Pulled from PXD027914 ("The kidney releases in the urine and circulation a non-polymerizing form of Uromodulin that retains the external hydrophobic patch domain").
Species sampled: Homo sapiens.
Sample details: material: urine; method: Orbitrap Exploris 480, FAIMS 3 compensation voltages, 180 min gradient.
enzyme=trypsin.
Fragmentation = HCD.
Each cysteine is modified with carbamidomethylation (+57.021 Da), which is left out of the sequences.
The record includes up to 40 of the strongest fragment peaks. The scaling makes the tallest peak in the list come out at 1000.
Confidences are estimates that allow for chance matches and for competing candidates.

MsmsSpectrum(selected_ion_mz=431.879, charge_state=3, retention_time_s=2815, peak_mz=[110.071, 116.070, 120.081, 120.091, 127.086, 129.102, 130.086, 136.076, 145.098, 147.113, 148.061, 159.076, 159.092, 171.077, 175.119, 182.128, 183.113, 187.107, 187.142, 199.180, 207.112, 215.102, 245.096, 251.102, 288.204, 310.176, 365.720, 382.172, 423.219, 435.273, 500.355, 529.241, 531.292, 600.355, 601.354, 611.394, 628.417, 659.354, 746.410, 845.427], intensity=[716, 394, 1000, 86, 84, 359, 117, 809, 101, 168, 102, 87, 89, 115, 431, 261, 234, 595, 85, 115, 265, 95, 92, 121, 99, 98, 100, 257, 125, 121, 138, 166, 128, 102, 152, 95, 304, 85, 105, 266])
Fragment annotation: 175.12 -> y1 +R | 435.27 -> y3 +LF | 659.35 -> y5 +SH | 845.43 -> y7 +GE | 423.22 -> y7^2 | 215.10 -> b2 +DV | 187.11 -> a2 | 110.07 -> Imm-H | 120.08 -> Imm-F | 136.08 -> Imm-Y
Suggested sequence: DVAYGESHLFR (confident, 98%)
PTMs: none
Calculated monoisotopic mass: 1292.6149 Da
Protein match: Collagen alpha-1(VI) chain (COL6A1, P12109)
Location: 995-1005
Species: Homo sapiens